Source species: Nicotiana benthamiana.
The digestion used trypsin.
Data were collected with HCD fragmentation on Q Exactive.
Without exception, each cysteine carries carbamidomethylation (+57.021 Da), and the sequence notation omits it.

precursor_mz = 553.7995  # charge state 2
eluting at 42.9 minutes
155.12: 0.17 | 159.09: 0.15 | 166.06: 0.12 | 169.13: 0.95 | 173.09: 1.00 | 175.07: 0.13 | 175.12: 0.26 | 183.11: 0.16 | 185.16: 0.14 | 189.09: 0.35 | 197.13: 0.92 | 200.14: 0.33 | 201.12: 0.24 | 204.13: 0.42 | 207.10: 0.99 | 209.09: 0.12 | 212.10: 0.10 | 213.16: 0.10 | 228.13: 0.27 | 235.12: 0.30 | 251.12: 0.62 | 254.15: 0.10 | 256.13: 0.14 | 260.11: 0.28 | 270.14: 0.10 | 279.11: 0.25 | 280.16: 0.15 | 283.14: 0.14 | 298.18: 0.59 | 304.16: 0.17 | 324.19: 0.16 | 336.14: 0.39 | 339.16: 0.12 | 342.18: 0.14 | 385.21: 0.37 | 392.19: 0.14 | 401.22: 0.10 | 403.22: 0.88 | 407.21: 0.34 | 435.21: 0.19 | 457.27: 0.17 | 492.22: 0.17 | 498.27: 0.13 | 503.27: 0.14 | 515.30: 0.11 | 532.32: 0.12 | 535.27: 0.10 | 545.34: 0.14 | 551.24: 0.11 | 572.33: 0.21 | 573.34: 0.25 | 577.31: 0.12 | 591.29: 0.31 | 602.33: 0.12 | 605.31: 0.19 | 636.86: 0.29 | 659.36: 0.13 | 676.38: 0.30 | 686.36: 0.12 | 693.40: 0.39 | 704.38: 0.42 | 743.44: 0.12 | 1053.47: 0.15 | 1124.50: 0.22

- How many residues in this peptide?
  11 residues long.

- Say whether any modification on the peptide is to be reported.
  No.

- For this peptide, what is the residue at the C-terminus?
  Serine (S).

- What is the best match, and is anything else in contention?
  1) MFGVVGIPVTS, firm, 99%

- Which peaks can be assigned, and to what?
  189.09 y2-H2O+, 207.10 y2+, 251.12 a2+, 279.11 b2+, 280.16 int. PVT-H2O, 298.18 int. PVT, 304.16 int. FGV, 336.14 b3+, 385.21 y4-H2O+, 403.22 y4+, 407.21 a4+, 435.21 b4+, 591.29 b6+, 676.38 a7+, 686.36 b7-H2O+, 704.38 b7+

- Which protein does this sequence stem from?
  2-hydroxyacyl-CoA lyase (LOC104211662, A0A1U7V9V6, Nicotiana sylvestris), residues 11 to 21; number of other genes with the same peptide: 2.

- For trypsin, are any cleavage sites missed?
  No site was missed.